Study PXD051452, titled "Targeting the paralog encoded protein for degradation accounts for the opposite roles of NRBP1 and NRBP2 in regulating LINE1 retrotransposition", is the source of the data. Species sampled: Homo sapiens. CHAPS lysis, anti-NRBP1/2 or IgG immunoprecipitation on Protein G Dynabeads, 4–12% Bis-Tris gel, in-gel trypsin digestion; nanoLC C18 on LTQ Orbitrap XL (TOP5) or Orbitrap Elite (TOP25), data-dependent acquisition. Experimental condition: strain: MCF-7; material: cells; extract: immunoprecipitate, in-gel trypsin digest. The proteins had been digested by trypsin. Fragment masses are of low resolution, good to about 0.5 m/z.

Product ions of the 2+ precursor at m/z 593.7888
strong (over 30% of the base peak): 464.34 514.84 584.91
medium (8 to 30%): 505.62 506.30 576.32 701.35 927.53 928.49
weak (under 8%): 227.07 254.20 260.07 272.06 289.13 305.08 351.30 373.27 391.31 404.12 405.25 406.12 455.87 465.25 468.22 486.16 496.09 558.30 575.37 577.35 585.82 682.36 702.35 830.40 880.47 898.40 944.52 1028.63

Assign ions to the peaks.
289.13 y2; 701.35 y6; 927.53 y8; 464.34 y8(2+); 514.84 y9(2+); 260.07 b3; 486.16 b5; 682.36 b7; 898.40 b9; 505.62 y9-H2O(2+); 468.22 b5-H2O; 880.47 b9-H2O; 584.91 parent-H2O(2+); 702.35 y6 13C; 928.49 y8 13C

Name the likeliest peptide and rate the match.
1) SATPEPVTDNR (prob. 99%)

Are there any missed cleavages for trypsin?
None were missed.

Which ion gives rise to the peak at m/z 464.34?
Assignment for m/z 464.34: y8(2+), i.e. the last 8 residues (PEPVTDNR), charge 2+.

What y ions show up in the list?
y2, y6, y8 and y9.

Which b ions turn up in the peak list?
b3, b5, b7 and b9.